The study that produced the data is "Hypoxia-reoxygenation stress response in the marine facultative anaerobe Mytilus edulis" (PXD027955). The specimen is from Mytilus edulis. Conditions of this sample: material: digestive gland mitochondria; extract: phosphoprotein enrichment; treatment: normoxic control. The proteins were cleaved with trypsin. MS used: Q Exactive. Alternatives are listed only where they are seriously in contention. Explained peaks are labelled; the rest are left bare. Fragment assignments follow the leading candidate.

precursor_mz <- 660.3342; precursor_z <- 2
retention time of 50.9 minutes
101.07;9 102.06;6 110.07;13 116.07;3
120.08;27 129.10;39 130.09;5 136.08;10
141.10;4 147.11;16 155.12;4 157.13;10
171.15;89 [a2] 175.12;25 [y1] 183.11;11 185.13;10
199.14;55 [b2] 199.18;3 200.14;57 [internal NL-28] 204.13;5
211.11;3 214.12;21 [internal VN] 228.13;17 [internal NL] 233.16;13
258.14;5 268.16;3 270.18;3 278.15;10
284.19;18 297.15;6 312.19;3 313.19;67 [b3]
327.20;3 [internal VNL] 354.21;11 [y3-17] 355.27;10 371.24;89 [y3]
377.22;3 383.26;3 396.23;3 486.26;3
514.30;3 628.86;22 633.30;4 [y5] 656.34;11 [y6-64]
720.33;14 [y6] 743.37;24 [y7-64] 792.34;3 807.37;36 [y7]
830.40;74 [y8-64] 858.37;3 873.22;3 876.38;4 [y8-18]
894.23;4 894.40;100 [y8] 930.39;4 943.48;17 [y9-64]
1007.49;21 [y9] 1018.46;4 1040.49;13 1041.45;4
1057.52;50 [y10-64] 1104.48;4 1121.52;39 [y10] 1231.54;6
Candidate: VVNLSSSM[Oxidation]DPVR 99%
Modified residues: oxidation on M8 | Formula: C54H94N16O20S | Matched intensity: 71% | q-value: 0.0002 | Measured neutral mass: 1318.654 Da | Order taken from the database: M8-D9, P10-V11